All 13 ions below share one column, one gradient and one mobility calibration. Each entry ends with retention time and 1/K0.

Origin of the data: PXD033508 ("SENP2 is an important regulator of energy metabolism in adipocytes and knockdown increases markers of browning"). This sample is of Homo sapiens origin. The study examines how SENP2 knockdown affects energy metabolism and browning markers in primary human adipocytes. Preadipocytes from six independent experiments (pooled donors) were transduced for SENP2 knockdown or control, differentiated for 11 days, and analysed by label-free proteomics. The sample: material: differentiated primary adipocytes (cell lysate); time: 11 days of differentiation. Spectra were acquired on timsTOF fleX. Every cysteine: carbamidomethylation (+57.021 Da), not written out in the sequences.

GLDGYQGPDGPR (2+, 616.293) RT 13.0 min; 1/K0 = 0.872
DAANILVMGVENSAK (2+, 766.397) RT 50.6 min; 1/K0 = 1.069
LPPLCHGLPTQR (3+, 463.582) RT 20.4 min; 1/K0 = 0.776
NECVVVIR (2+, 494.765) RT 15.8 min; 1/K0 = 0.830
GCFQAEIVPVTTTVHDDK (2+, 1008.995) RT 32.0 min; 1/K0 = 1.124
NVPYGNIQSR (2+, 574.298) RT 10.7 min; 1/K0 = 0.860
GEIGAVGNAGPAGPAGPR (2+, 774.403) RT 14.3 min; 1/K0 = 0.966
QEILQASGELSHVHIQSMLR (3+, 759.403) RT 44.6 min; 1/K0 = 0.971
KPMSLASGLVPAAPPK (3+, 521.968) RT 30.3 min; 1/K0 = 0.853
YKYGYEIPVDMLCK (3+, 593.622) RT 46.1 min; 1/K0 = 0.792
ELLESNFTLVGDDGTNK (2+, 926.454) RT 46.5 min; 1/K0 = 1.099
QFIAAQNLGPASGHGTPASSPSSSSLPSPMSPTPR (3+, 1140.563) RT 36.9 min; 1/K0 = 1.050
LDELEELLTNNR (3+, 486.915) RT 57.2 min; 1/K0 = 0.767